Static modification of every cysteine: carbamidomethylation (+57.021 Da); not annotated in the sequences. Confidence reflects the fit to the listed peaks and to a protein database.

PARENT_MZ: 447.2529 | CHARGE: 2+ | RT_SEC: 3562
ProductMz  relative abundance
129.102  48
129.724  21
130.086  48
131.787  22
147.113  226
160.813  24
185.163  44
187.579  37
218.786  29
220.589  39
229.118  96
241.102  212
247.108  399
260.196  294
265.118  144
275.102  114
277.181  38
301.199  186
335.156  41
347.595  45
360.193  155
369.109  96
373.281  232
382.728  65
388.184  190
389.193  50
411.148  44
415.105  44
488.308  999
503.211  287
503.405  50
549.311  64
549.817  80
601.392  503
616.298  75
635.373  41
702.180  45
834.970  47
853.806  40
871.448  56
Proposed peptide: EYIDLLK [firm, 99%]
Molecular formula: C42H68N8O13; Intensity explained: 67%; Cleavages seen: 6 of 6; Precursor neutral mass: 892.491 Da
Peaks accounted for:
  129.102 y1-H2O
  130.086 y1-NH3
  147.113 y1
  229.118 int. ID
  260.196 y2
  265.118 a2
  275.102 b2-H2O
  301.199 y5^2
  373.281 y3
  382.728 y6^2
  388.184 b3-H2O
  488.308 y4
  503.211 b4-H2O
  601.392 y5
  616.298 b5-H2O

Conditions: Experimental condition: run type: standard. Which fragmentation method? HCD. Material: synthetic peptides.